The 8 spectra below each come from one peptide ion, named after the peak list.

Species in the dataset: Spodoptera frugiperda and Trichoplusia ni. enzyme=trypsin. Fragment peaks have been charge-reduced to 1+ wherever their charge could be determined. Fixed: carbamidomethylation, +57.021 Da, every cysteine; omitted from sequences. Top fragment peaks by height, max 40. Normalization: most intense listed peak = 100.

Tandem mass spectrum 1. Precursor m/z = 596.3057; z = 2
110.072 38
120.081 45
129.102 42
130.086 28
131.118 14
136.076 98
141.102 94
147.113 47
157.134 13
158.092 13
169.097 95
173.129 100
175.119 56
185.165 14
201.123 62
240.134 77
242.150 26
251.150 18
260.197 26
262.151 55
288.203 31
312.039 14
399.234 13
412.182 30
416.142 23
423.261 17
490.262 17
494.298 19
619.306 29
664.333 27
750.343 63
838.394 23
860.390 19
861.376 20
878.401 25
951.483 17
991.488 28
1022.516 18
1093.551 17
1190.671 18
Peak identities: y1-NH3 at 158.092, a2 at 173.129, y1 at 175.119, b2 at 201.123, y2 at 262.151, y4 at 490.262, y5 at 619.306, y6 at 750.343, y7-H2O at 860.390, y7-NH3 at 861.376, y7 at 878.401, y8 at 991.488
Candidate: SLLQMEVESR 0.99

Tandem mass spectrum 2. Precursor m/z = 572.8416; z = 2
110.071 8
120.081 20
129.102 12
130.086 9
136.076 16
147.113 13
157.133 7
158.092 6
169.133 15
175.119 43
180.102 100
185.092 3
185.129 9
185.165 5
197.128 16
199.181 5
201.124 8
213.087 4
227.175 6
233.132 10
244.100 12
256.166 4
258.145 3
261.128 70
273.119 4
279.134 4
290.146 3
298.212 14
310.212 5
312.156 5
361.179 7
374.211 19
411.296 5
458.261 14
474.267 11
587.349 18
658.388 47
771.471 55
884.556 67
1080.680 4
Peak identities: int(LA-CO) at 157.133, y1-NH3 at 158.092, y1 at 175.119, int(LA) at 185.129, b2-CH4SO at 197.128, int(IL-CO) at 199.181, int(IL) at 227.175, a2 at 233.132, b2 at 261.128, y2-NH3 at 273.119, y2 at 290.146, int(ILA) at 298.212, b3-CH4SO at 310.212, y3 at 361.179, b3 at 374.211, int(ILAL) at 411.296, y4 at 474.267, y5 at 587.349, y6 at 658.388, y7 at 771.471, y8 at 884.556
Candidate: LM(ox)ILALLADR 0.99

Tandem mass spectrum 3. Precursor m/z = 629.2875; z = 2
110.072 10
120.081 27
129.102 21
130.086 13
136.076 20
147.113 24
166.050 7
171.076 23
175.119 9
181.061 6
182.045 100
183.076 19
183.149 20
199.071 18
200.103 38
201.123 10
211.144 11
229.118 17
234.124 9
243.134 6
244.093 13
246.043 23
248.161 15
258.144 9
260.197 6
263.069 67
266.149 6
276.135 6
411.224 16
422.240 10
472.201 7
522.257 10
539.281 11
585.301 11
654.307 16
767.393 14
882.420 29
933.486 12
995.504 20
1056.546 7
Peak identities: y1-H2O at 129.102, y1-NH3 at 130.086, Imm-Y at 136.076, y1 at 147.113, b2-CH4SO at 199.071, y2 at 248.161, b2 at 263.069, y3 at 411.224, int(DIDQ) at 472.201, y4-NH3 at 522.257, y4 at 539.281, y5 at 654.307, y6 at 767.393, y7 at 882.420, y8 at 995.504
Candidate: DM(ox)IDIDQYTK 0.99

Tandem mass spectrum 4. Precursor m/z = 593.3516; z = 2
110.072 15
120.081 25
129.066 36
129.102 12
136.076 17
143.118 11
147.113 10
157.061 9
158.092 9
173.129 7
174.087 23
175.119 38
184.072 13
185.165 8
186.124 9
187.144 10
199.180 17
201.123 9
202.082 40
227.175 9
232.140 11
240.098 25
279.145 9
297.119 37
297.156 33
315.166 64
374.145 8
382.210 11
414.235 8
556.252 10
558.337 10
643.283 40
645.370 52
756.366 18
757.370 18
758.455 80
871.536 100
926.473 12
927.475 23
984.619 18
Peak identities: y1-NH3 at 158.092, int(SI-CO) at 173.129, a2 at 174.087, y1 at 175.119, b2-H2O at 184.072, int(II-CO) at 199.180, int(SI) at 201.123, b2 at 202.082, int(II) at 227.175, y2 at 232.140, b3-H2O at 297.156, b3 at 315.166, int(ISNV) at 414.235, y5 at 558.337, y6 at 645.370, y7 at 758.455, y8 at 871.536, y9 at 984.619
Candidate: NSIIISNVLGR 0.99

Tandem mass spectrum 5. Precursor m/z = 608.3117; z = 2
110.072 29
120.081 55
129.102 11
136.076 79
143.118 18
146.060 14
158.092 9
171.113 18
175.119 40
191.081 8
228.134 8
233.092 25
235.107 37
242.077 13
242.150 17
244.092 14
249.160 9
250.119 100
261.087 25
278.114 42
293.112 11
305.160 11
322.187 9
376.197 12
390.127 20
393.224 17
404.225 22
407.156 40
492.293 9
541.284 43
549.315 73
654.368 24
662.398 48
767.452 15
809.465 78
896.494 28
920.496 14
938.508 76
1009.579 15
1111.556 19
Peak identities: Imm-F at 120.081, Imm-Y at 136.076, int(LG-CO) at 143.118, y1-NH3 at 158.092, int(LG) at 171.113, y1 at 175.119, int(GVA) at 228.134, a2 at 250.119, b2-NH3 at 261.087, b2 at 278.114, int(YE) at 293.112, y2-NH3 at 305.160, y2 at 322.187, y3-NH3 at 376.197, b3-NH3 at 390.127, y3 at 393.224, b3 at 407.156, y4 at 492.293, y5 at 549.315, y6 at 662.398, y7 at 809.465, y8-H2O at 920.496, y8 at 938.508
Candidate: NYEFLGVAFR 0.99

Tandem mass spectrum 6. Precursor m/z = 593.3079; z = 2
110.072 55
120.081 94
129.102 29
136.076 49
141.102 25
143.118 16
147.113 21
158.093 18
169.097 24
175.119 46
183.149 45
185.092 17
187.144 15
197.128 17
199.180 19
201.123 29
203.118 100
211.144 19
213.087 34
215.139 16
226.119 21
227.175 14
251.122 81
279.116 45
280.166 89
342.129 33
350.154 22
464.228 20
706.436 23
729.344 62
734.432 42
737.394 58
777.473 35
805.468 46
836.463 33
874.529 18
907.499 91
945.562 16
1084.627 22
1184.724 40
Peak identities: Imm-F at 120.081, Imm-Y at 136.076, y1-NH3 at 158.093, y1 at 175.119, a2 at 251.122, b2 at 279.116, b3 at 350.154, y6 at 737.394, y7 at 836.463, y8 at 907.499
Candidate: FMAVTLQGYR 0.90

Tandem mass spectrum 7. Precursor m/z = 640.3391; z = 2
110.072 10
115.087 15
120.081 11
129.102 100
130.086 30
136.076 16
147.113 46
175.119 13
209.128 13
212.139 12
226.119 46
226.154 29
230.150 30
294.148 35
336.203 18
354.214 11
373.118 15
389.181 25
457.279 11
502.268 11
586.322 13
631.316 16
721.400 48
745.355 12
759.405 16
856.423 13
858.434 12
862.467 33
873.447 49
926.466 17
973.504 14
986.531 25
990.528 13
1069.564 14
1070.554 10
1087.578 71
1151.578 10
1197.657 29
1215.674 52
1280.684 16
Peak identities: y1-H2O at 129.102, y1-NH3 at 130.086, Imm-Y at 136.076, y1 at 147.113, b2-NH3 at 209.128, b2 at 226.154, y2-CH4SO at 230.150, y2 at 294.148, b3-H2O at 336.203, b3 at 354.214, int(PQY) at 389.181, y4-CH4SO at 457.279, int(PQYI) at 502.268, y5-CH4SO at 586.322, int(PQYIEN) at 745.355, b6 at 759.405, b7-NH3 at 856.423, y7-CH4SO at 862.467, b7 at 873.447, y7 at 926.466, b8 at 986.531, y8-CH4SO at 990.528, b9-CH4SO at 1069.564, y9-CH4SO at 1087.578, y9 at 1151.578
Candidate: KPQYIENLM(ox)K 0.99

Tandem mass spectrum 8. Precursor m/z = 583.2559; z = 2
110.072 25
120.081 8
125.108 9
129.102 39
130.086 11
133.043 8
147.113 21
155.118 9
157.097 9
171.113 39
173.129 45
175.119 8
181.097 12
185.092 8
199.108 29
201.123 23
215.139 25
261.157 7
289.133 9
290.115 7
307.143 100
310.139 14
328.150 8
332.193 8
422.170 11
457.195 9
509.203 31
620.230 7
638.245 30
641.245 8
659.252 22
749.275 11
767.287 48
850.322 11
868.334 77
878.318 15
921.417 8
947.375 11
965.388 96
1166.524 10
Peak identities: y1-H2O at 129.102, y1-NH3 at 130.086, Imm-C(cam) at 133.043, y1 at 147.113, int(SP-CO) at 157.097, int(PT-CO) at 171.113, a2 at 173.129, int(PT-H2O) at 181.097, int(SP) at 185.092, int(PT) at 199.108, b2 at 201.123, y2-H2O at 289.133, y2-NH3 at 290.115, y2 at 307.143, int(PTE-H2O) at 310.139, int(PTE) at 328.150, y3 at 422.170, int(PTEE) at 457.195, y4 at 509.203, y5-H2O at 620.230, y5 at 638.245, int(PTEESD) at 659.252, y6-H2O at 749.275, y6 at 767.287, y7-H2O at 850.322, y7 at 868.334, y8-H2O at 947.375, y8 at 965.388
Candidate: LSPTEESDCK 0.99